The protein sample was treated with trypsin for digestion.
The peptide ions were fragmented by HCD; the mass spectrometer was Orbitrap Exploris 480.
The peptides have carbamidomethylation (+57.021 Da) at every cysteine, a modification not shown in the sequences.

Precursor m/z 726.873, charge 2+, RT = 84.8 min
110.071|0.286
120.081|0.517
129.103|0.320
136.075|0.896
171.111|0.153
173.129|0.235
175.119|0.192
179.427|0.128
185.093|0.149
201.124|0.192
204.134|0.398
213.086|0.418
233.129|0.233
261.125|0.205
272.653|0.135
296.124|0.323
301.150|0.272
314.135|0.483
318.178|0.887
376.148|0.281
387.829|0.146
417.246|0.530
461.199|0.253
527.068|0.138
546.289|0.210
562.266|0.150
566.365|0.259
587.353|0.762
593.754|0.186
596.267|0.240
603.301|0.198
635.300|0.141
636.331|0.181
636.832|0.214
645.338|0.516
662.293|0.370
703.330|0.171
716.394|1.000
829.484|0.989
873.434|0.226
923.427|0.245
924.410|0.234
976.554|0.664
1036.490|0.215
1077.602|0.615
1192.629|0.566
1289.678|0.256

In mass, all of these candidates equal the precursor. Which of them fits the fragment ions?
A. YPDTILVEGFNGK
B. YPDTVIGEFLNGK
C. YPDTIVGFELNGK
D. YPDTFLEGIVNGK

D (YPDTFLEGIVNGK). A count of matched b and y ions gives 9 for A, 9 for B, 9 for C and 15 for D.

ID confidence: secure
Ions assigned: [(204.13, "y2"), (318.18, "y3"), (417.25, "y4"), (587.35, "y6"), (716.39, "y7"), (829.48, "y8"), (976.55, "y9"), (1077.60, "y10"), (1192.63, "y11"), (1289.68, "y12"), (645.34, "y12^2"), (261.13, "b2"), (376.15, "b3"), (923.43, "b8"), (1036.49, "b9"), (129.10, "y1-18"), (301.15, "y3-17"), (636.33, "y12-18^2"), (636.83, "y12-17^2"), (233.13, "a2"), (185.09, "int(PD-28)"), (213.09, "int(PD)"), (296.12, "int(PDT-18)"), (314.14, "int(PDT)"), (703.33, "int(PDTFLE)"), (120.08, "imm(F)"), (136.08, "imm(Y)")]